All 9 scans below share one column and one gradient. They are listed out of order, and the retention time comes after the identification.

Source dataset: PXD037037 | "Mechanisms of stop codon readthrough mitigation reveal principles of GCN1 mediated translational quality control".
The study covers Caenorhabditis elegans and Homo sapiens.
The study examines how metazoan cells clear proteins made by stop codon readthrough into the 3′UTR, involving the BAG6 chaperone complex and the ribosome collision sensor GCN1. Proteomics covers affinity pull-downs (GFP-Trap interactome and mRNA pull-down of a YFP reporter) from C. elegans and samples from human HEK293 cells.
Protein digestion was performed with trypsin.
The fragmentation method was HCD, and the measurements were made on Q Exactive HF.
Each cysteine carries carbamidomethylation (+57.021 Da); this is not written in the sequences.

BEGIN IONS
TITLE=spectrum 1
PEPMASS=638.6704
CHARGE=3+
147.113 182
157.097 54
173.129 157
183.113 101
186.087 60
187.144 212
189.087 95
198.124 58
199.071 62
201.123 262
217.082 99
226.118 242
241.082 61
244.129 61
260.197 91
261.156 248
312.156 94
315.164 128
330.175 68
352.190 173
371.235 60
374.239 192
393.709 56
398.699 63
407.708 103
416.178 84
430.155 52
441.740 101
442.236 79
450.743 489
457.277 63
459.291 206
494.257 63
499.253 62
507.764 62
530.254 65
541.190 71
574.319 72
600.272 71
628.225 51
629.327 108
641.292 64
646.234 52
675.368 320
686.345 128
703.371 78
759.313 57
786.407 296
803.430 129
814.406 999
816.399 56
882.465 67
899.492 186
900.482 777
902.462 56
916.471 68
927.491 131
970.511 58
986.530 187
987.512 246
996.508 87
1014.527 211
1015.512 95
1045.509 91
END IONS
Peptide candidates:
- TIREEGQISPQTDAQLK (confidence 99%)
Fragment assignments:
147.113 y1
173.129 internal IS-CO
183.113 internal IS-H2O
186.087 internal GQ
187.144 a2
189.087 internal TD-CO
198.124 internal PQ-CO
199.071 internal TD-H2O
201.123 internal IS
217.082 internal TD
226.118 internal PQ
260.197 y2
315.164 b5 2+
371.235 b3
393.709 y7-NH3 2+
398.699 b7-H2O 2+
407.708 b7 2+
416.178 internal QTDA
441.740 y8-H2O 2+
442.236 y8-NH3 2+
450.743 y8 2+
459.291 y4
494.257 y9 2+
499.253 b9-NH3 2+
507.764 b9 2+
574.319 y5
629.327 b5
641.292 internal PQTDAQ
675.368 y6
686.345 b6
786.407 y7-NH3
803.430 y7
814.406 b7
882.465 y8-H2O
899.492 a8
900.482 y8
927.491 b8
986.530 a9
987.512 y9
996.508 b9-H2O
1014.527 b9
tR = 60.7 min

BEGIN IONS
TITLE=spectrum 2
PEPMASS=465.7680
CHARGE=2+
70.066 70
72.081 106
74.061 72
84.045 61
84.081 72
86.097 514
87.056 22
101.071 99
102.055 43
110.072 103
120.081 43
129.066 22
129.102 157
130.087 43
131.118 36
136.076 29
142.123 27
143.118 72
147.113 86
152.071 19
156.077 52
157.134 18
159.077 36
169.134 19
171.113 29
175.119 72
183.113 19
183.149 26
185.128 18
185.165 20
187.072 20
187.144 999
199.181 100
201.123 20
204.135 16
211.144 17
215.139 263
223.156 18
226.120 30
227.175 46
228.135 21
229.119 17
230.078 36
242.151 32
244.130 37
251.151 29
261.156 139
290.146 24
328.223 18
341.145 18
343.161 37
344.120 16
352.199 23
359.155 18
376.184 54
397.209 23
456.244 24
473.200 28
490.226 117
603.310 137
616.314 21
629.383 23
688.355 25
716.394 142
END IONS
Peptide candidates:
- TLILNDNK (confidence 99%)
Fragment assignments:
74.061 a1
84.081 immonium K-NH3
86.097 immonium L/I
87.056 immonium N
129.102 y1-H2O
130.087 y1-NH3
147.113 y1
187.144 a2
199.181 internal LI-CO
215.139 b2
227.175 internal LI
228.135 internal LN
230.078 internal ND
244.130 y2-NH3
261.156 y2
328.223 b3
343.161 internal LND
344.120 internal NDN
359.155 y3-NH3
376.184 y3
456.244 internal ILND
473.200 y4-NH3
490.226 y4
603.310 y5
716.394 y6
tR = 49.9 min

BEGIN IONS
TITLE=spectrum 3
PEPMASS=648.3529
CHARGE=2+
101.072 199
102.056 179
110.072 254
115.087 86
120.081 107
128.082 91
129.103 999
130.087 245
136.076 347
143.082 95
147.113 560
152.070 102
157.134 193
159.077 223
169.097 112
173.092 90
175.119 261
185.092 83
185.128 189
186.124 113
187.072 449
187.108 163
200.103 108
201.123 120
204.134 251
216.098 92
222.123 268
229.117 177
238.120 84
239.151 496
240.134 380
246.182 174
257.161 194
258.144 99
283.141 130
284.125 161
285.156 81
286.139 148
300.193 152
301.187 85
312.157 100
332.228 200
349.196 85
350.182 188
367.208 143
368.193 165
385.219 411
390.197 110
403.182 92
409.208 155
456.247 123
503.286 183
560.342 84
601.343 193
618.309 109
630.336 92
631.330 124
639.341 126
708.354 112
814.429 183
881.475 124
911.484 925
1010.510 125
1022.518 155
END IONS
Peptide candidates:
- QKQPPVDLGEGK (confidence 99%)
Fragment assignments:
101.072 a1
102.056 immonium E
129.103 y1-H2O
130.087 y1-NH3
147.113 y1
159.077 internal GE-CO
186.124 y2-H2O
187.072 internal GE
187.108 y2-NH3
201.123 internal DL-CO
204.134 y2
229.117 internal DL
239.151 b2-H2O
240.134 b2-NH3
257.161 b2
286.139 internal DLG
312.157 internal PVD
367.208 b3-H2O
368.193 b3-NH3
385.219 b3
390.197 y4
409.208 internal PPVD
456.247 y9 2+
503.286 y5
618.309 y6
639.341 precursor-H2O 2+
814.429 y8
911.484 y9
1022.518 y10-NH3
tR = 38.5 min

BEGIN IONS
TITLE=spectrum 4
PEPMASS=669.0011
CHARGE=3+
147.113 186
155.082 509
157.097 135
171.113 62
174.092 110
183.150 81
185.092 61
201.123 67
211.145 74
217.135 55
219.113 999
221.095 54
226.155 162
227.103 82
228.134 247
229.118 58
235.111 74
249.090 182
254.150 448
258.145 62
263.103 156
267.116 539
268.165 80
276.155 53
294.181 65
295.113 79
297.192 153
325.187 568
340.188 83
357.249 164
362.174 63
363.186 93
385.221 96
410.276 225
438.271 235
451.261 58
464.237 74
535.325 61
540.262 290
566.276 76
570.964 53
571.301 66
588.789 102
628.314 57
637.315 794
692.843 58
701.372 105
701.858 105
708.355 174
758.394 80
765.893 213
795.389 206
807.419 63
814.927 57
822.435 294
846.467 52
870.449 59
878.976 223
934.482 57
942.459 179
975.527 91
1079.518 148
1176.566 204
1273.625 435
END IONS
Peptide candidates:
- YMPGVALPPHFSPFTSEK (confidence 99%)
Fragment assignments:
147.113 y1
228.134 internal GVA
254.150 internal PGV
258.145 y2-H2O
267.116 a2
276.155 y2
295.113 b2
325.187 internal PGVA
363.186 y3
438.271 internal PGVAL
464.237 y4
535.325 internal PGVALP
540.262 y9 2+
566.276 internal PPHFS
570.964 y16 3+
571.301 y16 3+ isotope
588.789 y10 2+
628.314 y11-H2O 2+
637.315 y11 2+
708.355 y6
795.389 y7
807.419 y15 2+
942.459 y8
1079.518 y9
1176.566 y10
1273.625 y11
tR = 139.7 min

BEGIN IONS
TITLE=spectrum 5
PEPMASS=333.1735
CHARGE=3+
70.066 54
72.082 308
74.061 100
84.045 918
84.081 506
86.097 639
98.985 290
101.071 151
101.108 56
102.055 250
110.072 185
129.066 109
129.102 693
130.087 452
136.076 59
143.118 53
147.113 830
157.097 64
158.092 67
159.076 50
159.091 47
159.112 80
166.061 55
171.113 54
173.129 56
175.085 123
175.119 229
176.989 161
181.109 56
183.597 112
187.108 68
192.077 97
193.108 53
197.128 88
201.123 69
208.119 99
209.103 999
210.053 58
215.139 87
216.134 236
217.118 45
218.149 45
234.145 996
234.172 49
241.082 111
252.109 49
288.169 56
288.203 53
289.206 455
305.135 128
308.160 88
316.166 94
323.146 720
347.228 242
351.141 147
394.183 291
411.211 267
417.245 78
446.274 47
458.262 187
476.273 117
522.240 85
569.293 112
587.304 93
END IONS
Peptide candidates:
- AHNAQELSK (confidence 99%)
Fragment assignments:
74.061 y1 2+
84.045 immonium E-H2O
84.081 immonium K-NH3
86.097 immonium L/I
101.071 immonium Q
101.108 immonium K
102.055 immonium E
110.072 immonium H
129.102 y1-H2O
130.087 y1-NH3
147.113 y1
173.129 internal LS-CO
181.109 a2
201.123 internal LS
209.103 b2
216.134 y2-H2O
217.118 y2-NH3
234.145 y2
252.109 internal HN
305.135 b3-H2O
323.146 b3
347.228 y3
394.183 b4
458.262 y4-H2O
476.273 y4
522.240 b5
587.304 y5-NH3
tR = 7.3 min

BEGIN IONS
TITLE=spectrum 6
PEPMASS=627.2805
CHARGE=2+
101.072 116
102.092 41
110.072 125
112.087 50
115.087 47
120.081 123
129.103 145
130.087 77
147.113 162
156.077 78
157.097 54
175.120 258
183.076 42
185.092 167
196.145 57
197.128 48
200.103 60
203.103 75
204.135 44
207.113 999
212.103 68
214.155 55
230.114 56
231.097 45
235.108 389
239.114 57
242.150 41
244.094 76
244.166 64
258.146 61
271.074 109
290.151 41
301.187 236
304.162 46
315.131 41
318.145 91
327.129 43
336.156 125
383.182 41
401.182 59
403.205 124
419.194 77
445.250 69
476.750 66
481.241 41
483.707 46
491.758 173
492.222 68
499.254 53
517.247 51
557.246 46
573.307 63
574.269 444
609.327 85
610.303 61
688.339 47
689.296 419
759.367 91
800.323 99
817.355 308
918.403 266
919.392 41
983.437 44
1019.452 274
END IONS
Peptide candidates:
- SFTTQDGNGGNR (confidence 99%)
Fragment assignments:
101.072 immonium Q
112.087 immonium R-NH3
120.081 immonium F
175.120 y1
185.092 internal TT-H2O
203.103 internal TT
207.113 a2
212.103 internal TQ-H2O
230.114 internal TQ
235.108 b2
244.094 internal QD
318.145 b3-H2O
336.156 b3
403.205 y4
419.194 b4-H2O
517.247 y5
557.246 y6-NH3
574.269 y6
689.296 y7
800.323 y8-NH3
817.355 y8
918.403 y9
1019.452 y10
tR = 18.6 min

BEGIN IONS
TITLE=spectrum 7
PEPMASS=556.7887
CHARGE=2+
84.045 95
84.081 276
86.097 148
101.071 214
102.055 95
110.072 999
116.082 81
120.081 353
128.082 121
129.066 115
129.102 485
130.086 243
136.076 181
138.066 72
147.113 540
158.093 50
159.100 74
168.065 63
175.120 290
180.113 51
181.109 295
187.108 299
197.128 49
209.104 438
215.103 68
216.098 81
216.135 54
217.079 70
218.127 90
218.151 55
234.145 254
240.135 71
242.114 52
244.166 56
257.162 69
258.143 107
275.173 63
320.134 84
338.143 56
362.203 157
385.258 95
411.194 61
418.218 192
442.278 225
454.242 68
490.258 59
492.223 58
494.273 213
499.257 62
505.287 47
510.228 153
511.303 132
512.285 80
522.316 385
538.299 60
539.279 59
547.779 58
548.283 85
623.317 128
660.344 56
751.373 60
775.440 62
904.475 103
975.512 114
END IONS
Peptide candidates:
- HAETALQSQK (confidence 99%)
Fragment assignments:
84.045 immonium E-H2O
84.081 immonium K-NH3
86.097 immonium L/I
101.071 immonium Q
102.055 immonium E
110.072 immonium H
129.102 y1-H2O
130.086 y1-NH3
147.113 y1
181.109 a2
209.104 b2
216.098 internal QS
257.162 y2-H2O
258.143 y2-NH3
275.173 y2
320.134 b3-H2O
338.143 b3
362.203 y3
411.194 b8-NH3 2+
490.258 y4
492.223 b5-H2O
510.228 b5
547.779 precursor-H2O 2+
548.283 precursor-NH3 2+
623.317 b6
751.373 b7
775.440 y7
904.475 y8
975.512 y9
tR = 11.6 min

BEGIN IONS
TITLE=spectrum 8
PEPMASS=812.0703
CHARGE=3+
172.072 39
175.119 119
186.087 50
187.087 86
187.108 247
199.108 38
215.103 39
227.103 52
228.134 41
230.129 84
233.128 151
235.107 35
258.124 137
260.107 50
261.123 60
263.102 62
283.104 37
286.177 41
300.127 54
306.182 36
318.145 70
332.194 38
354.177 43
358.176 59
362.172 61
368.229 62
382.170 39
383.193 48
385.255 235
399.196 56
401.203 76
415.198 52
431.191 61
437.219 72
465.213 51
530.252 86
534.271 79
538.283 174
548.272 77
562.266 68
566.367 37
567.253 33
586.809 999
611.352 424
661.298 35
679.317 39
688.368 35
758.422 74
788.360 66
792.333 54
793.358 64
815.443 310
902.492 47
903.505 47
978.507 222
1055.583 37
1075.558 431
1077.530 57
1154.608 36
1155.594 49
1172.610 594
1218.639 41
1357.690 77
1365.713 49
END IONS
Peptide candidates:
- SVVDFMQGNVGQPPYGFPEPLR (confidence 99%)
Fragment assignments:
172.072 internal GN
175.119 y1
186.087 internal QG
187.108 b2
199.108 internal PE-CO
215.103 internal VD
227.103 internal PE
233.128 internal PY-CO
235.107 internal DF-CO
260.107 internal MQ
261.123 internal PY
263.102 internal DF
286.177 b3
306.182 y5 2+
318.145 internal PYG
358.176 internal PPY
362.172 internal VDF
368.229 y3-NH3
383.193 b4-H2O
385.255 y3
399.196 internal QGNV
401.203 b4
415.198 internal PPYG
431.191 internal GFPE
465.213 internal PYGF
538.283 y9 2+
548.272 b5
562.266 internal PPYGF
586.809 y10 2+
611.352 y5
661.298 b6-H2O
679.317 b6
758.422 y6
815.443 y7
978.507 y8
1075.558 y9
1154.608 y10-H2O
1155.594 y10-NH3
1172.610 y10
1357.690 y12
tR = 142.3 min

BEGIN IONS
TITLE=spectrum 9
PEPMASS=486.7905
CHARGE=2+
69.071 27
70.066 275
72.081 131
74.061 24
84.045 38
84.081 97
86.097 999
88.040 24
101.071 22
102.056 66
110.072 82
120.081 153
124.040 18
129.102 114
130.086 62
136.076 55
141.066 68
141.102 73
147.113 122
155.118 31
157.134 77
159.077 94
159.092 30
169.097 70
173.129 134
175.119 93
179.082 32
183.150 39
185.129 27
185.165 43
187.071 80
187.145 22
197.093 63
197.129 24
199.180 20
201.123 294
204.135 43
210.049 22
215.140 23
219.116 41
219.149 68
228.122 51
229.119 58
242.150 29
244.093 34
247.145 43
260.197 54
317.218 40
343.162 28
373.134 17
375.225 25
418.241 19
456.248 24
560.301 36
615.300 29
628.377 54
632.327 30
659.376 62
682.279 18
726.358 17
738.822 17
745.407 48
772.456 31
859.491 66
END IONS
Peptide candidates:
- ISIVNELGK (confidence 99%)
Fragment assignments:
72.081 immonium V
84.045 immonium E-H2O
84.081 immonium K-NH3
86.097 immonium L/I
102.056 immonium E
129.102 y1-H2O
130.086 y1-NH3
147.113 y1
173.129 a2
201.123 b2
204.135 y2
244.093 internal NE
317.218 y3
343.162 internal VNE
456.248 internal IVNE
560.301 y5
659.376 y6
772.456 y7
859.491 y8
tR = 89.7 min